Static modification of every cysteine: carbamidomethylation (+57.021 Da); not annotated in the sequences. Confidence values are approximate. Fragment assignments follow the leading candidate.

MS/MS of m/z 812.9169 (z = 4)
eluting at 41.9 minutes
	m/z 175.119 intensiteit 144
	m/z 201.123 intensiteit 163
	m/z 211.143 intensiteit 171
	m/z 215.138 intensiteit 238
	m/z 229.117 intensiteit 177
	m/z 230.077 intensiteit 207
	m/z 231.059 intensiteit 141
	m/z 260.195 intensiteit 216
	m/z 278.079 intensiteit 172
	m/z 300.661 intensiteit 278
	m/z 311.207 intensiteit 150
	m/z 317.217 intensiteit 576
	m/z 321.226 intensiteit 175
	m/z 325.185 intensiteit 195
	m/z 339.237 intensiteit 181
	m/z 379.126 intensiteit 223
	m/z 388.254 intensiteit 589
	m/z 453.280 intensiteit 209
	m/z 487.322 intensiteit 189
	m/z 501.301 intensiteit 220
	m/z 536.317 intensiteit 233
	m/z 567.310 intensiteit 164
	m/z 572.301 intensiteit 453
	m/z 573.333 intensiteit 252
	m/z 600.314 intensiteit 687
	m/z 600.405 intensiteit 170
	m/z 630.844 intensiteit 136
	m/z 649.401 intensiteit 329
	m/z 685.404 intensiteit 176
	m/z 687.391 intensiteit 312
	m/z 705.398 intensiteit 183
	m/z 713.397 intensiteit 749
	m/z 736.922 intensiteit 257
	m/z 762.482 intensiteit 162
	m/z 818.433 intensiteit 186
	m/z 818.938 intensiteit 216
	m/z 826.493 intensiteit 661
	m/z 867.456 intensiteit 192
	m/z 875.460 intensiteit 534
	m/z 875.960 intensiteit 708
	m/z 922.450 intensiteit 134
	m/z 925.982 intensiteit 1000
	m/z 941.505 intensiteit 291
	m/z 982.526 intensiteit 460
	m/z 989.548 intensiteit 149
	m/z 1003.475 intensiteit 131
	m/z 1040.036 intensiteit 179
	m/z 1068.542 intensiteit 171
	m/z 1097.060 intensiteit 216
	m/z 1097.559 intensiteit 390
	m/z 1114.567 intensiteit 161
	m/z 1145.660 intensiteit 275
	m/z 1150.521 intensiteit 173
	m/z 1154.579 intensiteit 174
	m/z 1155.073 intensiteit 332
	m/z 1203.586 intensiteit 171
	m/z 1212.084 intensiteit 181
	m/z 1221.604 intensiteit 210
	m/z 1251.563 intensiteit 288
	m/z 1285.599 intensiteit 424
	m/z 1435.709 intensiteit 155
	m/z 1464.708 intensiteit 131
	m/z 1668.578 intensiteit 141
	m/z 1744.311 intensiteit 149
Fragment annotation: y(2) 260.195, y(3) 317.217, y(4) 388.254, y(5) 487.322, y(6) 600.405, y(10) 1145.660, y(10) 2+ 573.333, y(11) 2+ 630.844, y(12) 2+ 687.391, y(13) 2+ 736.922, y(14) 2+ 818.433, y(15) 2+ 875.460, y(16) 2+ 925.982, y(17) 2+ 982.526, y(18) 2+ 1040.036, y(19) 2+ 1068.542, y(20) 2+ 1097.060, y(21) 2+ 1154.579, b(3) 339.237, b(4) 453.280, b(5) 600.314, b(5) 2+ 300.661, b(6) 713.397, b(8) 941.505, b(12) 1285.599, b(21) 2+ 1212.084, b(3)-H2O 321.226, b(5)-CH4SO 536.317, b(6)-CH4SO 649.401, b(7)-CH4SO 762.482, b(12)-CH4SO 1221.604, a(6) 685.404, internal LD-CO 201.123, internal PL 211.143, internal LT 215.138, internal LD 229.117, internal DGG 230.077, internal DD 231.059, internal NM[+31.9898] 278.079, internal PLN 325.185, internal TNM[+31.9898] 379.126, internal PELVAG 567.310, y(14) 2+ M+1 818.938, y(15) 2+ M+1 875.960, y(20) 2+ M+1 1097.559, y(21) 2+ M+1 1155.073
Ranking:
* KPLNM[+15.9949]ILDDGGDLTNM[+31.9898]VIDRYPELVAGIK, probability 90%
Chemical formula: C141H234N36O47S2 | Calculated mass: 3247.6469 Da | Precursor mass error: -2.6 ppm | Bond coverage: 22 of 28 | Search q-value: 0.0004 | Protein: Adenosylhomocysteinase (ahcY, A5FJK3) | Protein positions: 129-157 | Organism: Flavobacterium johnsoniae | Order taken from the database: K1-L3, L7-D8, R20-Y21, P22-E23, I28-K29

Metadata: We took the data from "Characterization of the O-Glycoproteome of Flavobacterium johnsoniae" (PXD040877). Species sampled: Flavobacterium johnsoniae UW101. Recorded for this sample: strain: UW101; material: soluble fraction; extract: SDS-PAGE gel bands, trypsin digest. Protease: trypsin. Data acquired on Orbitrap Fusion Lumos.